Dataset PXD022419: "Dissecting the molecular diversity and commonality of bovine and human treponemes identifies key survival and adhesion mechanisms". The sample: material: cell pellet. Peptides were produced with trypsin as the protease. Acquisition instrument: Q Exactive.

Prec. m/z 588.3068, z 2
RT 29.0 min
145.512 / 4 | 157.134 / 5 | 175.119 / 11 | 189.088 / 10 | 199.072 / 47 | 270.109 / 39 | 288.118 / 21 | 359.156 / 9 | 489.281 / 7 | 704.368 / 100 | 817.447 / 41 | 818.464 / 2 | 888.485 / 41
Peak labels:
175.119  y1 +R
489.281  y4 +SNI
704.368  y6 +SQ
817.447  y7 +I
888.485  y8 +A
288.118  b3 +DTA
359.156  b4 +A
199.072  b2-H2O
270.109  b3-H2O
189.088  a2
Interpretation: DTAAISQSNIR
How sure: almost certain, 99%
Other contenders: none found
Elemental formula: C47H82N16O19 | Monoisotopic mass: 1174.5942 Da | Backbone bonds with an ion: 5 of 10 | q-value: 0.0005 | Precursor neutral mass: 1174.599 Da | Order not fixed by the main ion series: D1-A3, S6-Q7, S8-I10